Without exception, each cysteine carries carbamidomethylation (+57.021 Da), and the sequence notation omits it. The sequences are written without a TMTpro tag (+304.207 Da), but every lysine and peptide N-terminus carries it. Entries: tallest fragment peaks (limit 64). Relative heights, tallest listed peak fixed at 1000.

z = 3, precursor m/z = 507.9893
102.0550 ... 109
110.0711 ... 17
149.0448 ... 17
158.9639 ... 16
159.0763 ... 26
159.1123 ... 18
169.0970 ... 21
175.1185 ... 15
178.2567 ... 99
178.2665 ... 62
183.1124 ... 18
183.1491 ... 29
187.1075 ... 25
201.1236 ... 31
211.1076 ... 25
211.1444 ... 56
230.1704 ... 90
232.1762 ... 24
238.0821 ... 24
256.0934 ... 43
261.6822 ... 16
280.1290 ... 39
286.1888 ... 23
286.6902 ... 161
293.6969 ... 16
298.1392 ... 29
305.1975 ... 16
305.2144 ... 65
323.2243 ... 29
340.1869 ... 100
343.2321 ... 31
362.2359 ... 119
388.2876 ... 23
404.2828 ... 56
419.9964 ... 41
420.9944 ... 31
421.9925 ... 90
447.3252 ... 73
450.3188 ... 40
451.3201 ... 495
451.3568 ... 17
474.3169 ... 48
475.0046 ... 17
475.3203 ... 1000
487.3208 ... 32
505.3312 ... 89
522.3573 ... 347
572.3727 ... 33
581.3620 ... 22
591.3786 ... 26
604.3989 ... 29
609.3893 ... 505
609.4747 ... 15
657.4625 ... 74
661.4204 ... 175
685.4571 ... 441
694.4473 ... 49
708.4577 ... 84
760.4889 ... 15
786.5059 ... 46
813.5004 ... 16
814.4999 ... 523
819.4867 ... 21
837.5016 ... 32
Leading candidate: GLPLEVSAK
Estimated confidence: very strong
Other candidates: none in contention
Formula: C57[13C]14H122N12[15N]4O19; Monoisotopic mass: 1520.9423 Da; Mass error: +2.5 ppm; Protein: 5-oxoprolinase (Oplah, Q8K010); Protein positions: 979-987; Organism: Mus musculus
Peak identities: 102.0550 [Imm-E]; 159.0763 [internal-SA]; 159.1123 [internal-VS-CO]; 169.0970 [internal-VS-H2O]; 183.1491 [internal-LP-CO]; 187.1075 [internal-VS]; 211.1444 [internal-LP]; 261.6822 [y2(2+)]; 305.1975 [y3(2+)]; 305.2144 [intact tag]; 340.1869 [internal-PLE]; 362.2359 [b1]; 447.3252 [a2]; 451.3201 [y1]; 475.3203 [b2]; 505.3312 [y2-NH3]; 522.3573 [y2]; 572.3727 [b3]; 591.3786 [y3-H2O]; 609.3893 [y3]; 657.4625 [a4]; 685.4571 [b4]; 708.4577 [y4]; 786.5059 [a5]; 814.4999 [b5]; 819.4867 [y5-H2O]; 837.5016 [y5]

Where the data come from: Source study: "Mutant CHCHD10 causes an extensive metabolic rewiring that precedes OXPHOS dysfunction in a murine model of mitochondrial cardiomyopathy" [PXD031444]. Sample: Mus musculus. Sample conditions: material: heart. The proteins were cleaved with trypsin. MS instrument: Orbitrap Fusion Lumos | fragmentation: HCD.